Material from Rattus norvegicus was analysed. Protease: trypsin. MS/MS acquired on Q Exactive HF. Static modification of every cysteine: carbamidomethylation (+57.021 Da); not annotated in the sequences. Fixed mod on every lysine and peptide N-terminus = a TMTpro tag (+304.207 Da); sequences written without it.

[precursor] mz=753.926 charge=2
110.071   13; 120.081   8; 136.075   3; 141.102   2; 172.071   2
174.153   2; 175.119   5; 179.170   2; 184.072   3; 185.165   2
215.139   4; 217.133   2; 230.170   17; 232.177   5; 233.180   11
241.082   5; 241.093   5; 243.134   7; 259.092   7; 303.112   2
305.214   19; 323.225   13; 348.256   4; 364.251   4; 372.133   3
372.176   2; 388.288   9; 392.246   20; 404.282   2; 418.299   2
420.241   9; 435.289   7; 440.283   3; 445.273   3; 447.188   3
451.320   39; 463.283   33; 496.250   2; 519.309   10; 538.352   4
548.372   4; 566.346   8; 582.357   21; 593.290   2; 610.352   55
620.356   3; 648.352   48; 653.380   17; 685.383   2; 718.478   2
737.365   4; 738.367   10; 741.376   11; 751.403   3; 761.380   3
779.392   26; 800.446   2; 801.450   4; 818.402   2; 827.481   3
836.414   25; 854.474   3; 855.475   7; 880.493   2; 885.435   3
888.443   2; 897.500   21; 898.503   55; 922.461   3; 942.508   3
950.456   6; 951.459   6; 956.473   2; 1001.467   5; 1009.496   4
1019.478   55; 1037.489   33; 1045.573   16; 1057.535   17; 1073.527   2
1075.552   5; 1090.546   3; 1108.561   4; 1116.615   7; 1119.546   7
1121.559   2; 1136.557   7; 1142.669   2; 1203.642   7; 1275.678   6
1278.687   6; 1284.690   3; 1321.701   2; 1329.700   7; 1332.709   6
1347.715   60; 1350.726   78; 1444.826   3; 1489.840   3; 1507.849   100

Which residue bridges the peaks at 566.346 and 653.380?
A gap of 87.034 fits serine (S), residue mass 87.032.

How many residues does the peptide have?
Peptide length = 8 residues.

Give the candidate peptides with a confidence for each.
#1 SAFPFSDK (99%)

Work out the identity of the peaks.
120.081 is Imm-F, 305.214 is cleaved tag, 364.251 is a1+, 392.246 is b1+, 435.289 is a2+, 445.273 is b2-H2O+, 447.188 is internal PFSD, 451.320 is y1+, 463.283 is b2+, 566.346 is y2+, 582.357 is a3+, 610.352 is b3+, 653.380 is y3+, 800.446 is y4+, 854.474 is b5+, 897.500 is y5+

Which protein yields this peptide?
Clathrin interactor 1 (Clint1, A0A0G2JW94), residues 193 to 200 (other genes whose proteins hold it: 1).

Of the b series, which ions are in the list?
b1, b2, b3 and b5.